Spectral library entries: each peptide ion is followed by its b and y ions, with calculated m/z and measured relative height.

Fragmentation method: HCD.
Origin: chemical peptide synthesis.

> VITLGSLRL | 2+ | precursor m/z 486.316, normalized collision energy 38
132.10  2 = y(1)
213.16  24 = b(2)
288.20  3 = y(2)
314.21  7 = b(3)
401.29  3 = y(3)
488.32  5 = y(4)
545.34  59 = y(5)
658.42  28 = y(6)
759.47  100 = y(7)
872.56  7 = y(8)

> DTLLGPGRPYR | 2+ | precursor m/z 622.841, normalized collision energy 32
175.12  15 = y(1)
217.08  11 = b(2)
330.17  14 = b(3)
338.18  1 = y(2)
373.21  5 = y(6)++
401.72  9 = y(7)++
435.24  12 = y(3)
443.25  2 = b(4)
458.26  7 = y(8)++
500.27  1 = b(5)
514.80  7 = y(9)++
565.33  100 = y(10)++
591.34  1 = y(4)
648.36  1 = y(5)
745.41  3 = y(6)
802.43  9 = y(7)
810.45  4 = b(8)
915.52  4 = y(8)
1028.60  1 = y(9)
1070.56  5 = b(10)

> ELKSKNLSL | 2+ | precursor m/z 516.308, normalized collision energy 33
132.10  50 = y(1)
219.13  100 = y(2)
243.13  11 = b(2)
371.23  4 = b(3)
395.25  36 = y(7)++
450.76  25 = b(8)++
451.79  14 = y(8)++
458.26  7 = b(4)
574.36  19 = y(5)
586.36  6 = b(5)
661.39  72 = y(6)
700.40  10 = b(6)
789.48  81 = y(7)
813.48  13 = b(7)
900.51  10 = b(8)

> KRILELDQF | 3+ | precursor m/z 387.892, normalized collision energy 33
166.09  100 = y(1)
285.20  12 = b(2)
320.71  20 = b(5)++
377.25  16 = b(6)++
398.29  6 = b(3)
434.77  32 = b(7)++
511.37  20 = b(4)
640.41  97 = b(5)
753.50  22 = b(6)
868.53  38 = b(7)

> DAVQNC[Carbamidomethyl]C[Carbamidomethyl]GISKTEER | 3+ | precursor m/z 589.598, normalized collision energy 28
175.12  5 = y(1)
187.07  44 = b(2)
286.14  14 = b(3)
304.16  11 = y(2)
375.19  6 = y(6)++
414.20  1 = b(4)
431.74  1 = y(7)++
433.20  2 = y(3)
460.25  5 = y(8)++
528.24  4 = b(5)
534.25  12 = y(4)
540.26  13 = y(9)++
620.28  35 = y(10)++
662.35  4 = y(5)
677.30  100 = y(11)++
732.32  32 = b(13)++
741.33  97 = y(12)++
749.38  17 = y(6)
790.86  39 = y(13)++
919.48  8 = y(8)
1079.52  8 = y(9)
1239.55  2 = y(10)

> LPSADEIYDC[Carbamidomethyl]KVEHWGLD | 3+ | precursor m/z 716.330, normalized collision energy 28
134.04  14 = y(1)
211.14  37 = b(2)
247.13  7 = y(2)
298.18  4 = b(3)
484.24  5 = b(5)
490.23  23 = y(4)
572.27  53 = y(9)++
613.28  22 = b(6)
627.29  17 = y(5)
711.31  14 = y(11)++
726.37  16 = b(7)
756.33  8 = y(6)
767.85  7 = y(12)++
829.38  21 = b(14)++
832.37  8 = y(13)++
855.40  16 = y(7)
889.89  22 = y(14)++
925.41  31 = y(15)++
950.93  16 = b(16)++
968.92  100 = y(16)++
1004.46  16 = b(9)
1017.45  72 = y(17)++
1143.53  7 = y(9)
1258.55  5 = y(10)
1421.62  9 = y(11)

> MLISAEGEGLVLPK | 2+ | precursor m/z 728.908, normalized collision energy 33
147.11  7 = y(1)
244.17  56 = y(2)
245.13  100 = b(2)
357.25  27 = y(3)
358.22  11 = b(3)
445.25  5 = b(4)
456.32  9 = y(4)
471.27  2 = y(9)++
516.29  2 = b(5)
569.40  1 = y(5)
606.85  1 = y(12)++
626.42  12 = y(6)
702.35  1 = b(7)
755.47  4 = y(7)
812.49  27 = y(8)
831.39  1 = b(8)
888.41  2 = b(9)
941.53  23 = y(9)
1001.50  2 = b(10)
1012.57  21 = y(10)
1099.60  55 = y(11)
1212.68  19 = y(12)
1325.77  2 = y(13)

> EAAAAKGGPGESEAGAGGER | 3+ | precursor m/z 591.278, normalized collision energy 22
175.12  2 = y(1)
201.09  12 = b(2)
245.12  1 = y(5)++
272.12  6 = b(3)
273.64  3 = y(6)++
309.15  12 = y(7)++
343.16  5 = b(4)
361.18  7 = y(3)
373.68  4 = y(8)++
414.20  4 = b(5)
417.19  18 = y(9)++
418.20  39 = y(4)
470.23  6 = b(11)++
489.24  19 = y(5)
513.75  7 = b(12)++
546.26  100 = y(6)
558.75  5 = y(12)++
578.27  20 = b(13)++
613.79  15 = b(14)++
615.77  4 = y(14)++
617.30  65 = y(7)
642.30  6 = b(15)++
656.34  2 = b(8)
677.82  5 = b(16)++
679.82  10 = y(15)++
706.33  4 = b(17)++
715.34  27 = y(16)++
746.34  14 = y(8)
750.86  20 = y(17)++
786.37  37 = y(18)++
821.89  1 = y(19)++
833.37  15 = y(9)
939.45  5 = b(11)
1026.49  2 = b(12)